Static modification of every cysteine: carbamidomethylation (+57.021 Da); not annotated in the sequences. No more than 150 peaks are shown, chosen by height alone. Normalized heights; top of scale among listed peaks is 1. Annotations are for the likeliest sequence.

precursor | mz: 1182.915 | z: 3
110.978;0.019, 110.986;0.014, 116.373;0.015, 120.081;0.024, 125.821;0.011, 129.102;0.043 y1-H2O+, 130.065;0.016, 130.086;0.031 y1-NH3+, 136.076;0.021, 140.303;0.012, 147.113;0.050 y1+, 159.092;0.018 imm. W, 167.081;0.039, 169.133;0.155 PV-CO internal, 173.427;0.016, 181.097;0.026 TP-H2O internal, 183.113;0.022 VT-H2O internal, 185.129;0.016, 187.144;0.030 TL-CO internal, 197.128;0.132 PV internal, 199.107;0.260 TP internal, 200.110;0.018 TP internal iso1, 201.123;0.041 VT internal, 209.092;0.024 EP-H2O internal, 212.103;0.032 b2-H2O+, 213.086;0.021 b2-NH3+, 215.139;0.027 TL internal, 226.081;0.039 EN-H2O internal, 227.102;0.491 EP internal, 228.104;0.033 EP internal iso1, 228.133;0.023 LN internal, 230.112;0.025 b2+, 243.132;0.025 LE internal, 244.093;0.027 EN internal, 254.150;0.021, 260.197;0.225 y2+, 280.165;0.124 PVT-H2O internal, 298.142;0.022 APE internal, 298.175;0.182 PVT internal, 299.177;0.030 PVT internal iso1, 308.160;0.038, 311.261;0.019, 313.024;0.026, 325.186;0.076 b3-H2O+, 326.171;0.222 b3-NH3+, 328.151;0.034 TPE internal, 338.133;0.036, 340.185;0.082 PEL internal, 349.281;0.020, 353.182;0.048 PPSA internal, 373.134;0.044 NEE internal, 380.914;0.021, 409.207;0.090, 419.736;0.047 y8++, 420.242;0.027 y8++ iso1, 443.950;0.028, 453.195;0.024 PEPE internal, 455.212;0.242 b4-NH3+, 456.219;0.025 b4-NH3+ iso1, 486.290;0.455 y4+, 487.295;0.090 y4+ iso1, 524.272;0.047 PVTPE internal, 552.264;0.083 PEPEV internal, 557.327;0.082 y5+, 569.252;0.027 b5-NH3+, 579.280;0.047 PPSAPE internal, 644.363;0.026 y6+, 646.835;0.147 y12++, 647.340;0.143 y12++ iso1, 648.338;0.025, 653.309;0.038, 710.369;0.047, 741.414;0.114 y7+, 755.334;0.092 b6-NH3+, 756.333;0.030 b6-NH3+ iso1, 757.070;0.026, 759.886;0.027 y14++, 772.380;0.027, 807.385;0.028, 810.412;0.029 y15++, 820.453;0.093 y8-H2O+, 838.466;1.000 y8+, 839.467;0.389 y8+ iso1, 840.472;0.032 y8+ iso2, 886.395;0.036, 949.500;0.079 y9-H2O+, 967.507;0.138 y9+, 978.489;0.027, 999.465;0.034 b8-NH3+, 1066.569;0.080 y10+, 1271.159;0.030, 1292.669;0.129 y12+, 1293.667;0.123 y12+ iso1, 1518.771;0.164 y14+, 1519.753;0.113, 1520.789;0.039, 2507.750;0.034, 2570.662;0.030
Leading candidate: QTLENWMLQTLNEEPVTPEPEVEPPSAPELK picked at isotope +1
Estimated confidence: medium, 80%
Precursor neutral mass: 3545.723 Da (M+1 peak)

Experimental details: The sample was sourced from Homo sapiens. Fragmentation | HCD.